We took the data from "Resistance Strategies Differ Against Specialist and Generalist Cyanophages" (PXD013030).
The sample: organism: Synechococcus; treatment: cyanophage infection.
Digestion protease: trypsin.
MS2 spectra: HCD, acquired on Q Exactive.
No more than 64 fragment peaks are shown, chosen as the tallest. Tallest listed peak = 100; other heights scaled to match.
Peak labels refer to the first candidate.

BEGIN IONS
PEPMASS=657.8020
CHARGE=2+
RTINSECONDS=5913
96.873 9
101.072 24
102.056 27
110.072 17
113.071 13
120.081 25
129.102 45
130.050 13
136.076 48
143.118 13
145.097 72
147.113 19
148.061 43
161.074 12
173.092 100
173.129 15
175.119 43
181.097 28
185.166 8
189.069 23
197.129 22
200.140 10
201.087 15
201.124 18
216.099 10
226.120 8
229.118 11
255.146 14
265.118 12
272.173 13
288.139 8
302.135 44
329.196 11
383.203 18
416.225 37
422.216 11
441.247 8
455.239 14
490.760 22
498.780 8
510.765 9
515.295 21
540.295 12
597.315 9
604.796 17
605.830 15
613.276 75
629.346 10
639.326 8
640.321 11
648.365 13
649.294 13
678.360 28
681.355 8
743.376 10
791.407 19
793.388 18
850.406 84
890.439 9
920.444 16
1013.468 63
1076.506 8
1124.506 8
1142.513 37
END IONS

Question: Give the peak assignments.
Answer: {"102.056": "Imm-E", "136.076": "Imm-Y", "145.097": "a(2)", "173.092": "b(2)", "175.119": "y(1)", "201.087": "internal-AE", "255.146": "y(2)-NH3", "272.173": "y(2)", "302.135": "b(3)", "329.196": "y(3)", "416.225": "y(4)", "515.295": "y(5)", "649.294": "precursor-NH3 2+", "678.360": "y(6)", "793.388": "y(7)", "850.406": "y(8)", "1013.468": "y(9)", "1124.506": "y(10)-H2O", "1142.513": "y(10)"}

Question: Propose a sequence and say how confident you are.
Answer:
  TAEYGDYVSGPR [0.99]

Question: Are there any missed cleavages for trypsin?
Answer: It has none.

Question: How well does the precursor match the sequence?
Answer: Calculated m/z: 657.8017; error: +0.5 ppm.

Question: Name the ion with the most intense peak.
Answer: At m/z 173.092 the ion is b(2), which denotes the first 2 residues (TA), charge 1+.